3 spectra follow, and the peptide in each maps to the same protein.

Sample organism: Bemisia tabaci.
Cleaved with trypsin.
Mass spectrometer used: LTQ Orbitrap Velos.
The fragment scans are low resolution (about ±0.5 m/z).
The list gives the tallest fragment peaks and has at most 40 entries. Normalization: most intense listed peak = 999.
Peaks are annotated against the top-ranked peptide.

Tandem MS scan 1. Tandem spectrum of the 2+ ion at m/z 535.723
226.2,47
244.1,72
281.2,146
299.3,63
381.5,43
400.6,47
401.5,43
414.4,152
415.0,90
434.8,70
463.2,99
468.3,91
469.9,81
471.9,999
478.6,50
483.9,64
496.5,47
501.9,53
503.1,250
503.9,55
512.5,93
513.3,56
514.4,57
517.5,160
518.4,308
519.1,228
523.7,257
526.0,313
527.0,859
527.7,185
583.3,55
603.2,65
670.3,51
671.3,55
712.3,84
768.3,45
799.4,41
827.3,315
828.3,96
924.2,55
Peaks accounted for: 226.2 b2-H2O; 244.1 b2; 414.4 y7++; 468.3 y4; 478.6 y8++; 527.0 precursor-H2O++; 583.3 y5; 603.2 b5; 712.3 y6; 827.3 y7; 828.3 y7 iso1; 924.2 b8
Best hit: NEDEDSPHK 99%

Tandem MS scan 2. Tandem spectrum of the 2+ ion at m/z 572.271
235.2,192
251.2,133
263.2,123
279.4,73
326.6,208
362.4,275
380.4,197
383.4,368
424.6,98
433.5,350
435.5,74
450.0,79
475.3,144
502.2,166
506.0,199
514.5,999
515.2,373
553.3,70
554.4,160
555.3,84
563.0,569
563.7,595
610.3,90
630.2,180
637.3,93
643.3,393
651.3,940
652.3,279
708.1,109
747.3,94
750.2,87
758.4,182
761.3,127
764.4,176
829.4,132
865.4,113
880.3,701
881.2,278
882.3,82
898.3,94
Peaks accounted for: 251.2 a2; 383.4 y3; 433.5 y7++; 450.0 b7++; 475.3 b4-H2O; 514.5 y4 or y8++; 563.7 precursor-H2O++; 630.2 b5; 651.3 y5; 652.3 y5 iso1; 747.3 y6-NH3; 761.3 b6; 764.4 y6; 865.4 y7; 880.3 b7-H2O; 881.2 b7-H2O iso1; 898.3 b7
Best hit: DYTIHMHAR 99%

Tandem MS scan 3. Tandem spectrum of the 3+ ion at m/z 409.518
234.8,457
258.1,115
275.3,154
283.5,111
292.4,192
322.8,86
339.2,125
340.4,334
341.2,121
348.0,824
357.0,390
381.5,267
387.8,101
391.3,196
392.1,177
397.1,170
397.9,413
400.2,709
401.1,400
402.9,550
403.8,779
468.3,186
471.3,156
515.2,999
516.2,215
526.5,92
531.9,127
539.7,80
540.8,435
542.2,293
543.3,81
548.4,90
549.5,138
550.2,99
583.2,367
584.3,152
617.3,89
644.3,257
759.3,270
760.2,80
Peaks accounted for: 234.8 y4++; 258.1 b4++; 292.4 y5++; 322.8 b5++; 357.0 y6++; 400.2 b3; 403.8 precursor-H2O+++; 468.3 y4; 515.2 b4; 516.2 b4 iso1; 531.9 b9-H2O++; 540.8 b9++; 583.2 y5; 584.3 y5 iso1; 644.3 b5; 759.3 b6; 760.2 b6 iso1
Best hit: RNEDEDSPHK 99%

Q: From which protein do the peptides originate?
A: Large ribosomal subunit protein eL31 (BEMITA_LOCUS13955, A0A9P0ANR3).

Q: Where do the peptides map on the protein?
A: DYTIHMHAR (21-29), RNEDEDSPHK (90-99), NEDEDSPHK (91-99).

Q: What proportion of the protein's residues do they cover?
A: The sequence coverage is 19 of 125 residues, equal to 15%.